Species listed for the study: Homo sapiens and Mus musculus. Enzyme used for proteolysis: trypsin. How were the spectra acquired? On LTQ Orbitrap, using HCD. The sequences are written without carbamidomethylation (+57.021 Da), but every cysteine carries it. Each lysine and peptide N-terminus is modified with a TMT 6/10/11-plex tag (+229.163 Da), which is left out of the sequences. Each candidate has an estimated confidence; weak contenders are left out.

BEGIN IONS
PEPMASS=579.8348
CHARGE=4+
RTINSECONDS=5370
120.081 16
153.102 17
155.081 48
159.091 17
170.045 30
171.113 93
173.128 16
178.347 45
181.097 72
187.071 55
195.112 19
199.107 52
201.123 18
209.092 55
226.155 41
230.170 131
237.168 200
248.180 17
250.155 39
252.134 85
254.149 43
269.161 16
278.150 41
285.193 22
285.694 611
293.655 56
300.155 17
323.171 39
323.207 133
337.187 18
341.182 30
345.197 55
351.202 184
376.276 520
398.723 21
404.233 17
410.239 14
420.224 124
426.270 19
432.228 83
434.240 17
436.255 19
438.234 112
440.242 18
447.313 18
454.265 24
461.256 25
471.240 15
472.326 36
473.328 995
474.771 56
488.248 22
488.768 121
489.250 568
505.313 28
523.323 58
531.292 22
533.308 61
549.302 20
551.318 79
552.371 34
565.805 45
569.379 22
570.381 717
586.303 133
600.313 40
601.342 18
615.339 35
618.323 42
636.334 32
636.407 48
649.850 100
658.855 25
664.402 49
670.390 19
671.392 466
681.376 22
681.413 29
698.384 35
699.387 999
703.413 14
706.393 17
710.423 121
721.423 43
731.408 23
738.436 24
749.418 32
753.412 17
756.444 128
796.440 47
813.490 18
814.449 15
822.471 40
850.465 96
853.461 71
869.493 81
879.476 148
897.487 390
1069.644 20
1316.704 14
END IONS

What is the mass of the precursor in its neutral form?
2315.310 Da, calculated as (m/z − 1.00728) × 4.

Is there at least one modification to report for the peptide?
No, nothing to report.

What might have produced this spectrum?
DSGPLPTPPGVSLLGEPPK (99%)

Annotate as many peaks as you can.
155.081	internal-GP
171.113	internal-LG
173.128	internal-SL-CO
181.097	internal-PT-H2O
187.071	internal-GE
195.112	internal-PP
199.107	internal-PT
201.123	internal-SL
230.170	intact tag
237.168	y2^2+
252.134	internal-PPG
254.149	internal-PGV
285.694	y3^2+
300.155	internal-LGE
341.182	internal-PGVS
345.197	b1
351.202	internal-PPGV
376.276	y1
404.233	a2
432.228	b2
438.234	internal-PPGVS
454.265	internal-PGVSL
461.256	a3
471.240	b3-H2O
473.328	y2
489.250	b3
549.302	internal-PTPPGV
551.318	internal-PPGVSL
552.371	y3-H2O
570.381	y3
586.303	b4
671.392	a5
681.376	b5-H2O
681.413	y4-H2O
699.387	b5
710.423	y12^2+
738.436	y5-H2O
756.444	y5
796.440	b6
869.493	a7
879.476	b7-H2O
897.487	b7
1069.644	y8
1316.704	b12-H2O

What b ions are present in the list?
b1, b2, b3, b4, b5, b6 and b7.

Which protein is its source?
Ribonucleoprotein PTB-binding 1 (Raver1, Q9CW46, Mus musculus), residues 488 to 506; number of other genes with the same peptide: 2.